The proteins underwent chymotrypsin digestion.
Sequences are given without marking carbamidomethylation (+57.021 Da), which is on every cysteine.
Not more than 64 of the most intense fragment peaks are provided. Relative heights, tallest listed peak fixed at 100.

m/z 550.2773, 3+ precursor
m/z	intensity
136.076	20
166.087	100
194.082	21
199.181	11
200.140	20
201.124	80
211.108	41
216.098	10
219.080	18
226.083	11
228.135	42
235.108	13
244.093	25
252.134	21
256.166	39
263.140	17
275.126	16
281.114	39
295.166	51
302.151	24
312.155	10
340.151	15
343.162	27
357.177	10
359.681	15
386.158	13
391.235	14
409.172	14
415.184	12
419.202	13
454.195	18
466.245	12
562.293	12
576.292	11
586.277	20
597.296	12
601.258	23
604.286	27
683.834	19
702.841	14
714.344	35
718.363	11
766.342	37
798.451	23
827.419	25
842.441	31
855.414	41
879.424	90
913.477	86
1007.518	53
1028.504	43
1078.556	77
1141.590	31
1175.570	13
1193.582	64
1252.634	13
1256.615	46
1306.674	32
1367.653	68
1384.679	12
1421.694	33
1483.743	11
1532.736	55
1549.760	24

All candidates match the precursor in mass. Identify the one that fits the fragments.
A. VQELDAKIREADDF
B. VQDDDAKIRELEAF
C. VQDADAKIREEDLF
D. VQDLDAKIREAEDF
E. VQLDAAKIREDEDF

D
The matched b and y ions number 7 for A, 7 for B, 7 for C, 14 for D and 8 for E.

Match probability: 0.99
Assignments: 166.087: y1; 200.140: a2; 211.108: b2-NH3; 216.098: int(QD-CO); 228.135: b2; 244.093: int(QD); 281.114: y2; 343.162: b3; 357.177: int(QDL); 415.184: int(DLDA); 597.296: y10 2+; 702.841: y12-NH3 2+; 766.342: y6; 879.424: y7; 1007.518: y8; 1078.556: y9; 1175.570: y10-H2O; 1193.582: y10; 1306.674: y11; 1421.694: y12; 1483.743: b13; 1532.736: y13-NH3; 1549.760: y13